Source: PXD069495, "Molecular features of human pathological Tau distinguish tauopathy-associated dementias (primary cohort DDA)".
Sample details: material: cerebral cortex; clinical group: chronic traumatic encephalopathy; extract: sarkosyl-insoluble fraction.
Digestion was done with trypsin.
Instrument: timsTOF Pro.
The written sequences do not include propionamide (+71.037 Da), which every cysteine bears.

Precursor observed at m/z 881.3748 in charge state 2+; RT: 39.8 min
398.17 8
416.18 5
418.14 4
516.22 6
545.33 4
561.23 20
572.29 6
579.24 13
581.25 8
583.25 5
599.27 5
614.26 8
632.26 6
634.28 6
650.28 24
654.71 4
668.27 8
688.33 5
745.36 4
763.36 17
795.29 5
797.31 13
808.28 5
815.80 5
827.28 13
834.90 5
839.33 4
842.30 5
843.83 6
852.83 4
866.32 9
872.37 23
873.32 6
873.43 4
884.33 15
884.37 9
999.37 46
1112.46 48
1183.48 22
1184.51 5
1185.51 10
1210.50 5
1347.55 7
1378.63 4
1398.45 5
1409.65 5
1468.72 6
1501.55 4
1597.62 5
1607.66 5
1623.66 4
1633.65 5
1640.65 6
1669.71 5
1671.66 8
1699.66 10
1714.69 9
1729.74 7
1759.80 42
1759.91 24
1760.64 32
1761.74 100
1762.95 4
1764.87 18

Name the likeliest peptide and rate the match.
  AGEGTYALDSESCMEK (very high, 99%)

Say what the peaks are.
m/z 1761.74: p+
m/z 1112.46: y9+
m/z 999.37: y8+
m/z 650.28: b7+
m/z 872.37: p-H2O++
m/z 1183.48: y10+
m/z 561.23: b6-H2O+
m/z 763.36: b8+
m/z 884.33: y7+
m/z 797.31: y6+
m/z 579.24: b6+
m/z 866.32: y7-H2O+
m/z 668.27: y5+
m/z 398.17: b5-H2O+
m/z 581.25: y4+
m/z 632.26: b7-H2O+
m/z 1633.65: y14+
m/z 416.18: b5+
m/z 583.25: y10-H2O++
m/z 1597.62: b15-H2O+
m/z 745.36: b8-H2O+

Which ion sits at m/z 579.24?
The signal at m/z 579.24 is annotated b6+: the first 6 residues (AGEGTY), charge 1+.

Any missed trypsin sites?
Count: 0.